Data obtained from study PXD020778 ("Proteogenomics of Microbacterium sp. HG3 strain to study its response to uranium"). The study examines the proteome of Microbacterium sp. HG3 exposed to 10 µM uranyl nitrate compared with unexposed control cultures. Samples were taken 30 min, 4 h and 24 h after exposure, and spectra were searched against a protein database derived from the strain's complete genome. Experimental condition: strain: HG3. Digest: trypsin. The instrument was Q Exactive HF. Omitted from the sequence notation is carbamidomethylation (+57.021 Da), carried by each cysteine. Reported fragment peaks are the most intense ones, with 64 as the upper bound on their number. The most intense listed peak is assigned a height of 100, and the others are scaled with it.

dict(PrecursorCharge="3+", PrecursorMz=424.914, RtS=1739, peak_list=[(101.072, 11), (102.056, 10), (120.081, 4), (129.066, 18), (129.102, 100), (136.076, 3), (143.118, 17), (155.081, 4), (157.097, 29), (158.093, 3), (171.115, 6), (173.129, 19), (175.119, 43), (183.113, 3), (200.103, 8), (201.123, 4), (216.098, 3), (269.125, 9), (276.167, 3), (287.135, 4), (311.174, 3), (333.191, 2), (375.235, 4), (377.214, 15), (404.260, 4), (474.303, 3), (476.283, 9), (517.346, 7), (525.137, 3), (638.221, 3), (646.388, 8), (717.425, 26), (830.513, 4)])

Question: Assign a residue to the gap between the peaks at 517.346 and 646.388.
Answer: The spacing of 129.042 matches glutamate (E), whose residue mass is 129.043.

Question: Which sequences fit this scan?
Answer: GVAGASIAEITKR
Match probability: 0.99

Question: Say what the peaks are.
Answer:
| m/z | ion |
|---|---|
| 175.119 | y(1) |
| 404.260 | y(3) |
| 517.346 | y(4) |
| 646.388 | y(5) |
| 717.425 | y(6) |
| 830.513 | y(7) |
| 157.097 | b(2) |
| 158.093 | y(1)-NH3 |
| 129.102 | a(2) |
| 101.072 | internal AG-CO |
| 129.066 | internal AG |
| 143.118 | internal VA-CO |
| 171.115 | internal VA |
| 173.129 | internal SI-CO |
| 183.113 | internal SI-H2O |
| 200.103 | internal AGA |
| 201.123 | internal SI |
| 216.098 | internal GAS |
| 287.135 | internal AGAS |
| 102.056 | imm. E |

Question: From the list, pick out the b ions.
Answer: b2.